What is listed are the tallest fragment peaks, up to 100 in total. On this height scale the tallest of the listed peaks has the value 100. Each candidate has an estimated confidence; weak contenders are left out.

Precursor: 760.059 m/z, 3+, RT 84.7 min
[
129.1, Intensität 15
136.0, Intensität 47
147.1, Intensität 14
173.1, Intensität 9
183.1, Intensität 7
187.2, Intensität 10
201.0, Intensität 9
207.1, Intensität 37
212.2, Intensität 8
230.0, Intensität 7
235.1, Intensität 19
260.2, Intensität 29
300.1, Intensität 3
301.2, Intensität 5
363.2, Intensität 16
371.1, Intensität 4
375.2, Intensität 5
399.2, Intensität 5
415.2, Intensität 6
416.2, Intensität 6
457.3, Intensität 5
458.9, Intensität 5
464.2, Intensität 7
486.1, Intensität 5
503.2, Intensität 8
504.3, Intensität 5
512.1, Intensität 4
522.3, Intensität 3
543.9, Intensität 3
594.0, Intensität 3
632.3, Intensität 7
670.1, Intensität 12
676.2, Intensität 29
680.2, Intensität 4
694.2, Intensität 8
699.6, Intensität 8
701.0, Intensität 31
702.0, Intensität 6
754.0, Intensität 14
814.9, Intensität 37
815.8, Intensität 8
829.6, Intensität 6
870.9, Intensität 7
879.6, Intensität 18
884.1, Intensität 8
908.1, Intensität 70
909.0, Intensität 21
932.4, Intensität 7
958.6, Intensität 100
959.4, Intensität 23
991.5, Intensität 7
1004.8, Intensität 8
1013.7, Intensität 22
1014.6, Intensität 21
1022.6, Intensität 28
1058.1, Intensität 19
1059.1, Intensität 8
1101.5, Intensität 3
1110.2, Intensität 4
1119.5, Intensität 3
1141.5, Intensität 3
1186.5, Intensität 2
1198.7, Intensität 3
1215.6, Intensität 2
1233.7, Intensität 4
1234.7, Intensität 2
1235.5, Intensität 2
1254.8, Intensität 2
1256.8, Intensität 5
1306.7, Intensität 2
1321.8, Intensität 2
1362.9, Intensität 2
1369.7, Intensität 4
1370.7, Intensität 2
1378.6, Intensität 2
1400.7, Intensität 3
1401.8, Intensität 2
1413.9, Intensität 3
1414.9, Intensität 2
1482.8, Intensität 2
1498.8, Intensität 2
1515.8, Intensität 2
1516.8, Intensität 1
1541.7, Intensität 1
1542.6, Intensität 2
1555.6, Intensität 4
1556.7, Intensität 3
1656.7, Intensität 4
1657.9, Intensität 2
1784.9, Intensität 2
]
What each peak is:
  147.1 y1 +K
  260.2 y2 +L
  375.2 y3 +D
  1101.5 y9
  1400.7 y12 +GEL
  701.0 y12(2+)
  814.9 y14(2+) +ID
  908.1 y16(2+) +GE
  958.6 y17(2+) +T
  1022.6 y18(2+) +Q
  235.1 b2 +YA
  363.2 b3 +Q
  464.2 b4 +T
  129.1 y1-H2O
  1013.7 y18-H2O(2+)
  676.2 y18-H2O(3+)
  207.1 a2
  879.6 y15(2+) or b16-H2O(2+)
  754.0 p-H2O(3+)
  136.0 Y immonium
  1401.8 y12 M+1
Peptide call: YAQTGEIDGELLRSLEQDLK, 99%
Modified residues: none | Bond coverage: 9 of 19 | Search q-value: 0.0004 | Protein match: Microtubule cross-linking factor 3 (Mtcl3, Q6NZL0) | Taxon: Mus musculus | Observed mass: 2277.155 Da | Order not fixed by the main ion series: Y1-A2, G5-E6, I7-D8, G9-L11, L12-Q17

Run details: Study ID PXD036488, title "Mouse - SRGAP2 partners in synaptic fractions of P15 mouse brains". In terms of species, the sample is from Mus musculus. Sample conditions: strain: Swiss; material: brain synaptic membrane fraction; time: postnatal day 15; extract: co-immunoprecipitation, on-bead tryptic digest. Peptides were generated by digestion with trypsin. Instrument and fragmentation method: Orbitrap Fusion, HCD. Fragments were measured at unit resolution, so match them within 0.5 m/z.